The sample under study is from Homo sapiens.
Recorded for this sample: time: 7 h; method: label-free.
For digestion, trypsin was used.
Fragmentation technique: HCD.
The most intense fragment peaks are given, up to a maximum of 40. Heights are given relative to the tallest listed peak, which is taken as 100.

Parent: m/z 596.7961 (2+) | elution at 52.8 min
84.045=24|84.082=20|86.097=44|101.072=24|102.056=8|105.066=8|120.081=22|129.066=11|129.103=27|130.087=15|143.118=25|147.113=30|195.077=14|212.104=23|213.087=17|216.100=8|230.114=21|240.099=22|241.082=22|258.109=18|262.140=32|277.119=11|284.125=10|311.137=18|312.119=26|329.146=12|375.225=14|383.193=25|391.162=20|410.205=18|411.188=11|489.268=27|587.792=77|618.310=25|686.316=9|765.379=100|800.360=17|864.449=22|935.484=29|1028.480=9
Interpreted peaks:
  147.113 y1 +K
  262.140 y2 +D
  375.225 y3 +L
  489.268 y4 +N
  618.310 y5 +E
  765.379 y6 +F
  383.193 y6++
  864.449 y7 +V
  935.484 y8 +A
  258.109 b2 +QE
  329.146 b3 +A
  129.103 y1-H2O
  130.087 y1-NH3
  240.099 b2-H2O
  241.082 b2-NH3
  311.137 b3-H2O
  312.119 b3-NH3
  410.205 b4-H2O
  411.188 b4-NH3
  686.316 b6-H2O
  800.360 b7-H2O
  101.072 a1
  230.114 a2
  587.792 prec-H2O++
  277.119 FE internal
  391.162 FEN internal
  84.045 E-H2O immonium
  84.082 K-NH3 immonium
  86.097 L/I immonium
  102.056 E immonium
  120.081 F immonium
Putative IDs:
- QEAVFENLDK (confidence 0.99)
PTMs: none
Error: +0.4 ppm
Share of listed intensity explained: 87%
From protein: Sulfide:quinone oxidoreductase, mitochondrial (SQOR, Q9Y6N5)
Position in protein: 271-280
Taxon: Homo sapiens
Precursor neutral mass: 1191.578 Da
Residues whose order the peaks leave open: Q1-E2